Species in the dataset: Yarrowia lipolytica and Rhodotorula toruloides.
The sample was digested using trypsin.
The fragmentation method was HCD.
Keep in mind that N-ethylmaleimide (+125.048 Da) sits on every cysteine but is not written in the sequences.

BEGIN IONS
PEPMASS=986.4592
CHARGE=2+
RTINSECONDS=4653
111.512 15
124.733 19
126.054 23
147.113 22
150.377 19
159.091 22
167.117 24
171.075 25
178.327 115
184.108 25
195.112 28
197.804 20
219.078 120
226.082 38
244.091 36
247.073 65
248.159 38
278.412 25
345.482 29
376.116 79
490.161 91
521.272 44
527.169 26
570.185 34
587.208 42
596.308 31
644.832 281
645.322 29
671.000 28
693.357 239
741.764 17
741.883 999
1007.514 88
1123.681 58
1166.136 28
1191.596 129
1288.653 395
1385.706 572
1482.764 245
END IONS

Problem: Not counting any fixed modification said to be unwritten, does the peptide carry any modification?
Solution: No modification to report.

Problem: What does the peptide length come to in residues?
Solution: 17 amino acid residues.

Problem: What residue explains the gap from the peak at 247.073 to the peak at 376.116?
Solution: The residue mass of glutamate (E) is 129.043, which matches the gap of 129.043.

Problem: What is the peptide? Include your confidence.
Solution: DMENPPPPSPEFLSWTK - 0.99

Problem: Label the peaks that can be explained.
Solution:
y13++: 741.883
y12: 1385.706
y11: 1288.653
y11++: 644.832
y13: 1482.764
y12++: 693.357
y10: 1191.596
a2: 219.078
b4: 490.161
y8: 1007.514
b3: 376.116
b2: 247.073
y4: 521.272
b5: 587.208
int EN-H2O: 226.082
y2: 248.159
int EN: 244.091
b5-NH3: 570.185
y10++: 596.308
int PP: 195.112
int PP-CO: 167.117
imm(W): 159.091
y1: 147.113

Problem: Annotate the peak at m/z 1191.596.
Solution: The ion at m/z 1191.596 is y10, corresponding to the last 10 residues (PSPEFLSWTK), charge 1+.

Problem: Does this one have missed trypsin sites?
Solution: The peptide contains none.

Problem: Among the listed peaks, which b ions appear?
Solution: b2, b3, b4 and b5.

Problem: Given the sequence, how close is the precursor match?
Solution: Error -2.3 ppm vs. calculated m/z 986.4615.